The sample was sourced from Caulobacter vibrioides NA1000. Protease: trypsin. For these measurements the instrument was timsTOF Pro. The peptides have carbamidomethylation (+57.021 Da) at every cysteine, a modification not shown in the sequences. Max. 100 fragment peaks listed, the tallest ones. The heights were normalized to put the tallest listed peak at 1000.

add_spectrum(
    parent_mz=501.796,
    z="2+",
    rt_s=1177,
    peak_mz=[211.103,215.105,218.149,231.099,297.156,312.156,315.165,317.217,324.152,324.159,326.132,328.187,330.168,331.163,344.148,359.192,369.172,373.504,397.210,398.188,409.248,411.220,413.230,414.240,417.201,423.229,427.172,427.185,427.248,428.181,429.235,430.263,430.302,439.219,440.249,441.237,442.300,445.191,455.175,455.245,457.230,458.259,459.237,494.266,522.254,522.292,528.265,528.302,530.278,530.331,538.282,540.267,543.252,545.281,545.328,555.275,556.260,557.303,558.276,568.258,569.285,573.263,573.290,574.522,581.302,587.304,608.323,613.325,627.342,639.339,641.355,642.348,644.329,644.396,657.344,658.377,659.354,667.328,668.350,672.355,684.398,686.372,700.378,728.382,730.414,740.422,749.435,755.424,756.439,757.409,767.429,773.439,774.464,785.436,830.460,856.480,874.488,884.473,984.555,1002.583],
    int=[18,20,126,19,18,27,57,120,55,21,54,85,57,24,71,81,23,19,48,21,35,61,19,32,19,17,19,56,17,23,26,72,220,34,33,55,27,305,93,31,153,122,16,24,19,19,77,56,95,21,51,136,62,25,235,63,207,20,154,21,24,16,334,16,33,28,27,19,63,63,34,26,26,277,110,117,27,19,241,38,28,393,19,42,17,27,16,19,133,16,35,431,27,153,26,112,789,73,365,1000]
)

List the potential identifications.
KTEVDIVAK (prob. 0.99)

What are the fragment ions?
  218.15 y2
  231.10 int(TE)
  312.16 int(TEV-H2O)
  317.22 y3
  326.13 int(EVD-H2O)
  328.19 int(VDI)
  330.17 int(TEV)
  344.15 int(EVD)
  359.19 b3
  429.24 y8-NH3²⁺
  430.26 a4
  430.30 y4
  440.25 b4-H2O
  441.24 b4-NH3
  445.19 int(TEVD)
  457.23 int(EVDI)
  458.26 b4
  528.30 y5-NH3
  545.33 y5
  555.28 b5-H2O
  556.26 b5-NH3
  573.29 b5
  644.40 y6
  658.38 a6
  686.37 b6
  755.42 y7-H2O
  767.43 b7-H2O
  773.44 y7
  785.44 b7
  856.48 b8
  874.49 y8
  1002.58 precursor